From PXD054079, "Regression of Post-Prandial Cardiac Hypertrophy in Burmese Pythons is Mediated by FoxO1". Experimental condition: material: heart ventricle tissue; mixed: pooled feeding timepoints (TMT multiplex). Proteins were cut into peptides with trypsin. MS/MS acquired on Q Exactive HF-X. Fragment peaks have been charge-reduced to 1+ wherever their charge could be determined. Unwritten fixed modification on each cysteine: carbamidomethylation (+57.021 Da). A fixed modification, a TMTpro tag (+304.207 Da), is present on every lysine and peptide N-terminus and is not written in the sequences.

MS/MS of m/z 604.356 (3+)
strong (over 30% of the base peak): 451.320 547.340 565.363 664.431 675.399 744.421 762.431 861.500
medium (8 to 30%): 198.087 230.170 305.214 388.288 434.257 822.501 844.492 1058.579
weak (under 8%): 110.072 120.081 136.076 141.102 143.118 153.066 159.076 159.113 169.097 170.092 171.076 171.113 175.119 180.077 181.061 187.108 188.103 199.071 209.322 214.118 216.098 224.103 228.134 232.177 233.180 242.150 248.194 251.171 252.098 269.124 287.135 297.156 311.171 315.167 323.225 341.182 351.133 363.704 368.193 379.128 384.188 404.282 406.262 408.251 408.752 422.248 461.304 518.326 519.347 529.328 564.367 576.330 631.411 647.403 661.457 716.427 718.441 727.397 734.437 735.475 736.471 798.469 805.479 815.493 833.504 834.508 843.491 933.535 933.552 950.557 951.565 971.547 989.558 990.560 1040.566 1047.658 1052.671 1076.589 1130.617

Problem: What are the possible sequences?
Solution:
#1 ELQSVQSAVNK [0.99]

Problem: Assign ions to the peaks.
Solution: 143.118 [int(AV-CO)], 159.076 [int(SA)], 159.113 [int(SV-CO)], 169.097 [int(SV-H2O)], 171.113 [int(AV)], 187.108 [int(SV)], 188.103 [int(QS-CO)], 198.087 [int(QS-H2O)], 214.118 [int(VN)], 216.098 [int(QS)], 228.134 [int(VQ)], 242.150 [int(LQ)], 269.124 [int(QSA-H2O)], 287.135 [int(QSA)], 297.156 [int(QSV-H2O)], 305.214 [intact tag], 315.167 [int(QSV)], 406.262 [a1], 434.257 [b1], 451.320 [y1], 519.347 [a2], 529.328 [b2-H2O], 547.340 [b2], 565.363 [y2], 647.403 [a3], 664.431 [y3], 675.399 [b3], 718.441 [y4-NH3], 734.437 [a4], 735.475 [y4], 744.421 [b4-H2O], 762.431 [b4], 805.479 [y5-NH3], 822.501 [y5], 833.504 [a5], 843.491 [b5-H2O], 861.500 [b5], 933.535 [y6-NH3], 950.557 [y6], 971.547 [b6-H2O], 989.558 [b6], 1058.579 [b7-H2O], 1076.589 [b7]

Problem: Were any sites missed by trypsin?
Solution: No missed sites.

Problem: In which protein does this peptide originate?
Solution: Titin (TTN, A0A9F5I8Y1), residues 4886 to 4896.

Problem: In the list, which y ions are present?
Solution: y1, y2, y3, y4, y5 and y6.

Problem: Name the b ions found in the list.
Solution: b1, b2, b3, b4, b5, b6 and b7.